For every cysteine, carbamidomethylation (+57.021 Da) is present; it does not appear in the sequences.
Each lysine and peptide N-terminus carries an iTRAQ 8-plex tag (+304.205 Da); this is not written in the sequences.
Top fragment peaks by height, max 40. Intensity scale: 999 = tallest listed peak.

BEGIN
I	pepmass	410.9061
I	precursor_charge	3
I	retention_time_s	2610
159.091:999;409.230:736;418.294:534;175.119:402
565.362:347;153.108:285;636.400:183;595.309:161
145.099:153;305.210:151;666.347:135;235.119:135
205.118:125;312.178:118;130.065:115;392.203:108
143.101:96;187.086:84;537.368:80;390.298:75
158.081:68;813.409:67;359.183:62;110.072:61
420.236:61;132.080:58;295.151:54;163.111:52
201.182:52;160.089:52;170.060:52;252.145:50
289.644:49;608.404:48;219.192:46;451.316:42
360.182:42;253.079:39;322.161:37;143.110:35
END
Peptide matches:
  IFAWPHR	almost certain, 99%
Modifications: only the fixed ones
Elemental formula: C53[13C]7H87N16[15N]O11
Calculated mass: 1229.6976 Da
Precursor mass error: -0.9 ppm
Bonds covered: 6 of 6
Neutral mass: 1229.696 Da
Stretches of unproven order: none
Fragment matches:
immonium H: 110.072
immonium W: 159.091
y1: 175.119
y3++: 205.118
internal PH: 235.119
y4-NH3++: 289.644
y2-NH3: 295.151
tag ion: 305.210
y2: 312.178
a1: 390.298
y3-NH3: 392.203
y3: 409.230
b1: 418.294
a2: 537.368
b2: 565.362
y4: 595.309
a3: 608.404
b3: 636.400
y5: 666.347
y6: 813.409

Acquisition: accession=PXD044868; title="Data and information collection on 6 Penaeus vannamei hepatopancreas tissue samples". This sample is of Penaeus vannamei origin. Proteolysis: trypsin. Acquired on Q Exactive HF.